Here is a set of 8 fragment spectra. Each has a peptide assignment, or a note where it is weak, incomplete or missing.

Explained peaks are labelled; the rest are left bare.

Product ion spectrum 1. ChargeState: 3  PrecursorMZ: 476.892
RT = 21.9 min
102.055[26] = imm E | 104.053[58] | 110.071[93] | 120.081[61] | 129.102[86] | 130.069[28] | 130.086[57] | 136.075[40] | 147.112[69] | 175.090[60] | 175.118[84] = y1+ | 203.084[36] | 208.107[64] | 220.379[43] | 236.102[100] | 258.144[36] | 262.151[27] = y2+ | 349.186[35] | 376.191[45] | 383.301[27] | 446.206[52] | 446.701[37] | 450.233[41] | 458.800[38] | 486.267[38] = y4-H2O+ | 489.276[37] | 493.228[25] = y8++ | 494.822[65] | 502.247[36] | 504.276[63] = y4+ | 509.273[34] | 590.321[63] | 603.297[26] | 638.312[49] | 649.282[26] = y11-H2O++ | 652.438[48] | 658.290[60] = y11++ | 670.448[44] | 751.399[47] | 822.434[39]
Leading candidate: ISQDSIKDELSR with a calcium ion in place of two protons (+37.947 Da); the site is not settled, probability 40%

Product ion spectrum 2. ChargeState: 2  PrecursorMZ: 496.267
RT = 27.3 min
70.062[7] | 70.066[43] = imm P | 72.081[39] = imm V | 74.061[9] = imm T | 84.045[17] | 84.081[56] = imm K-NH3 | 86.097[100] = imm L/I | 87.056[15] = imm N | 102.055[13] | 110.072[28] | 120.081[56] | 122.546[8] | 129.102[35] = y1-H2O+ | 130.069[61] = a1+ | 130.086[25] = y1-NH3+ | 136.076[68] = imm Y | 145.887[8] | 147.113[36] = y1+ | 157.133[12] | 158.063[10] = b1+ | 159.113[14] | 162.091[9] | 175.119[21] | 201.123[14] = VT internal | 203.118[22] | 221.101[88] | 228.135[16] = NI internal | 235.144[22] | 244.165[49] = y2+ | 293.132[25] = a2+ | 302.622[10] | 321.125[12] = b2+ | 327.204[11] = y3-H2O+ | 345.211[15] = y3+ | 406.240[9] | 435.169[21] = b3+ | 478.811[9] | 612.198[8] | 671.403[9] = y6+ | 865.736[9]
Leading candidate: [Delta:H(2)C(2)]-MYNIVTPK, probability 90%
Intensity explained: 64%

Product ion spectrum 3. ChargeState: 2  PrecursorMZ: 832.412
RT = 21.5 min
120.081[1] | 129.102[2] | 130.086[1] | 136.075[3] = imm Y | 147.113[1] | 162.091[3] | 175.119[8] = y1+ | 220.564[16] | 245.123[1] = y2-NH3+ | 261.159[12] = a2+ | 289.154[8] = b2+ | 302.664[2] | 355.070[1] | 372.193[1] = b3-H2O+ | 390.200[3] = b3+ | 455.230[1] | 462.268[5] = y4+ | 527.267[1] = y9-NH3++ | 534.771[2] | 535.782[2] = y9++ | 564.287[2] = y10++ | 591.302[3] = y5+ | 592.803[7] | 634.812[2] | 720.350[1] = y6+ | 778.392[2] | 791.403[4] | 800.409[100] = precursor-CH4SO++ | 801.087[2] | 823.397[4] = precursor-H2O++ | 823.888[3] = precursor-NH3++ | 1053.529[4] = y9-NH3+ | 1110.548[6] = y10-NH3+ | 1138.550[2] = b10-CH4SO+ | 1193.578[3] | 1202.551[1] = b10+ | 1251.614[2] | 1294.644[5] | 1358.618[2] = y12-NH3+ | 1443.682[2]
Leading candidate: [Delta:H(2)C(2)]-VYTM[Oxidation]GPPREELSSR, probability 85%
Intensity explained: 75%

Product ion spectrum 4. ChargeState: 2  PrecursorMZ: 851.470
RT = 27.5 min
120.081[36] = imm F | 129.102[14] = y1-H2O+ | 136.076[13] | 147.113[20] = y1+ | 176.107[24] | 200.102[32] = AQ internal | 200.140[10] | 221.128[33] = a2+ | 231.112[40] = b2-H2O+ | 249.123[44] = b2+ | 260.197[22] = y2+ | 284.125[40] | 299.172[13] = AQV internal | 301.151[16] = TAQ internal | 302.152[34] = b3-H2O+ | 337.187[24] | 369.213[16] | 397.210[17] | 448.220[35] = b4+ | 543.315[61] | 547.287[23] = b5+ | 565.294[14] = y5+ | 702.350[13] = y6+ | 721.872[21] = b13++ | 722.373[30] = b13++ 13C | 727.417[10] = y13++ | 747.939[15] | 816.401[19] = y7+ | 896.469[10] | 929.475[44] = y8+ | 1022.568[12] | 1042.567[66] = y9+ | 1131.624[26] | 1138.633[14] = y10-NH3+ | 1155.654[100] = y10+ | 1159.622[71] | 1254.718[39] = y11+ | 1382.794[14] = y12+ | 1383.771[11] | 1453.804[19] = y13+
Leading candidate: FTAQVIILNHPGEIK with a sodium ion in place of a proton (+21.982 Da); the site is not settled, probability 90%

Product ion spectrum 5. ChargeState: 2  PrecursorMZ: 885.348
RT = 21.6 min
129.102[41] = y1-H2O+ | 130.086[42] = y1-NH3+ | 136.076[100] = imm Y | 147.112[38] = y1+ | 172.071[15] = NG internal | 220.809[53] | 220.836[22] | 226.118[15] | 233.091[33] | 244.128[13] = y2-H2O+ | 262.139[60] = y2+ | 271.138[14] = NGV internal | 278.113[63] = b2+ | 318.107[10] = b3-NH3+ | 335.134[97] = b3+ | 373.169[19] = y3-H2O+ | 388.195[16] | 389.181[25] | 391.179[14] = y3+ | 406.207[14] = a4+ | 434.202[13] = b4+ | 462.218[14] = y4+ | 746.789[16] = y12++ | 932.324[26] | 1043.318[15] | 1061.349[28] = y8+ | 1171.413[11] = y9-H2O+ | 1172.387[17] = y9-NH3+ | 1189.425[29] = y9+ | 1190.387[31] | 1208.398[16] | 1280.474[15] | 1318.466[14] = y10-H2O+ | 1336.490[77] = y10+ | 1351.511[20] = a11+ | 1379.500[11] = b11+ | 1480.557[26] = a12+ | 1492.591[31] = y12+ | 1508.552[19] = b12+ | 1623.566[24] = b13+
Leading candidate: YNGVFQEC[Carbamidomethyl]C[Carbamidomethyl]QAEDK with a sodium ion in place of a proton (+21.982 Da); the site is not settled, probability 90%

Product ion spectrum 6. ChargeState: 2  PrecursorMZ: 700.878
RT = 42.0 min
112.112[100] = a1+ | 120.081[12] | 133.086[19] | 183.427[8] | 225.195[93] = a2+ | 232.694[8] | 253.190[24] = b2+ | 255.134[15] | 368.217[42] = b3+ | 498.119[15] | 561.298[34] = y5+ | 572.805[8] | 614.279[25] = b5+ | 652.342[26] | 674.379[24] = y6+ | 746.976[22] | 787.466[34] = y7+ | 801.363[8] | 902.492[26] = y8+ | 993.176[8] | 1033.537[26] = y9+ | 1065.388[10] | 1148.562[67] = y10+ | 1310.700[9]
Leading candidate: [Delta:H(2)C(2)]-LLDMDLLGEISR, probability 85%
Intensity explained: 75%

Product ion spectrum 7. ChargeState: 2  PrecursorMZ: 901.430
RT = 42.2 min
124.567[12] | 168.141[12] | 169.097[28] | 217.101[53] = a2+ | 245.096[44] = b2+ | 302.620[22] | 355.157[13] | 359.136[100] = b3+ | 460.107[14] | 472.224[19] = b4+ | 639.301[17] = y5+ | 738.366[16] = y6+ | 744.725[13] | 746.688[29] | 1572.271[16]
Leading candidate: [Delta:H(2)C(2)]-SMNIMNSFLVDTFEK, probability 35%

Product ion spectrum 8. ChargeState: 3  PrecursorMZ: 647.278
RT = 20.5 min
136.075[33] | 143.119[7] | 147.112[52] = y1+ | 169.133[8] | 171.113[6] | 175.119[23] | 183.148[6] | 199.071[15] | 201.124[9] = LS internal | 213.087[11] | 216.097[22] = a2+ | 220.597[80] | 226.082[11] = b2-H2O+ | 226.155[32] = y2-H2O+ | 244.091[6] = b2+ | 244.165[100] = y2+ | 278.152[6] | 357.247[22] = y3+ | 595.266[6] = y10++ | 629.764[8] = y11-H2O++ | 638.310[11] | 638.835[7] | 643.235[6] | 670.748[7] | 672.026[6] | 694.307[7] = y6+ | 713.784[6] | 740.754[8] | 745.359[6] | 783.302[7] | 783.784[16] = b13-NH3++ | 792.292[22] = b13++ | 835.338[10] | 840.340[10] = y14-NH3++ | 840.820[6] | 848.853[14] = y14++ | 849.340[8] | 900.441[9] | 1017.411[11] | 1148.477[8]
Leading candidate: NEC[Carbamidomethyl]FLSHKDDSPDLPK and a calcium ion in place of two protons (+37.947 Da), position not fixed by the fragments, probability 40%

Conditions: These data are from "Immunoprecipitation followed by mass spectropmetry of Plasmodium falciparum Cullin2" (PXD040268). Sample: Plasmodium falciparum 3D7. Recorded for this sample: material: asexual blood-stage parasites (saponin-isolated); genotype: PfCullin-2-cDDHA knock-in (HA-tagged); treatment: bait PfCullin-2-HA; extract: anti-HA immunoprecipitate. Protease used: trypsin. Tandem mass spectra were obtained on Q Exactive HF by means of HCD fragmentation.